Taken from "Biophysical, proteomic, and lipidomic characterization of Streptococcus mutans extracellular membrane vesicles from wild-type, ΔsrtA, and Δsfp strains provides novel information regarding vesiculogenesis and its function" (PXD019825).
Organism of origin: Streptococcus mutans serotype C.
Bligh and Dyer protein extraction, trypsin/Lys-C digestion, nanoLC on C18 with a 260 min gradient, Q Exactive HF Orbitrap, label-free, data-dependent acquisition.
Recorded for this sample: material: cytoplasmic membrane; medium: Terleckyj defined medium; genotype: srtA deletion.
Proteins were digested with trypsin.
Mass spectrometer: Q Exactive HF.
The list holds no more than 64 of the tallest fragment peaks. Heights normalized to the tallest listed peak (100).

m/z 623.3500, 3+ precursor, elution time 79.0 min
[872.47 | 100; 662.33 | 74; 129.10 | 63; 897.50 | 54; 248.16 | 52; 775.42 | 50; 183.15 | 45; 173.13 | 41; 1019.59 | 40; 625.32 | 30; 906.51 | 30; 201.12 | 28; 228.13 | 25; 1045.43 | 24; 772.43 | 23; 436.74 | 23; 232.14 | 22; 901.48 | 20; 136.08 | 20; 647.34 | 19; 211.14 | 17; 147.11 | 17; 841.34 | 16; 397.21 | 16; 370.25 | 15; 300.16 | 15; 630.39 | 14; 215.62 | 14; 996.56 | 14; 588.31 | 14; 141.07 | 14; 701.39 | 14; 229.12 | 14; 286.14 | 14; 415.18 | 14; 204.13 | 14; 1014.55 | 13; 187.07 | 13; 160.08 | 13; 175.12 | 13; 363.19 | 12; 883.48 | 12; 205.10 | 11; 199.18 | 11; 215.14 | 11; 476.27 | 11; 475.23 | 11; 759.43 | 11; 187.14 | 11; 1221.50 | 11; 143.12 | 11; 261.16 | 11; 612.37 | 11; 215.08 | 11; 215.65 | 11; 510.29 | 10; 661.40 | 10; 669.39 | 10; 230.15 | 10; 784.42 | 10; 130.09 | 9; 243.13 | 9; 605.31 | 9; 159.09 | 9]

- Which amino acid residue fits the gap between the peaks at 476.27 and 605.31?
  The peaks are 129.04 apart, matching glutamate (E) with residue mass 129.04.

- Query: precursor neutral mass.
  Using (m/z − 1.00728) × 3, the mass is 1867.028 Da.

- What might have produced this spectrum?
    LKQIEGLDVPLGELDTK (prob. 99%)

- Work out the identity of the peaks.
  y1	147.11
y2	248.16
y3	363.19
y4	476.27
y5	605.31
y6	662.33
y7	775.42
y8	872.47
y8++	436.74
b3	370.25
b5	612.37
b6	669.39
b8	897.50
b9	996.56
y1-H2O	129.10
y1-NH3	130.09
y2-H2O	230.15
int(GLD)	286.14
int(IEG)	300.16
int(EGLD)	415.18
int(PLGEL)	510.29
int(PLGELD)	625.32

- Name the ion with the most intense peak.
  The ion y8 accounts for m/z 872.47: the last 8 residues (PLGELDTK), charge 1+.

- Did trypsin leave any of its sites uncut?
  1, C-terminal to K2.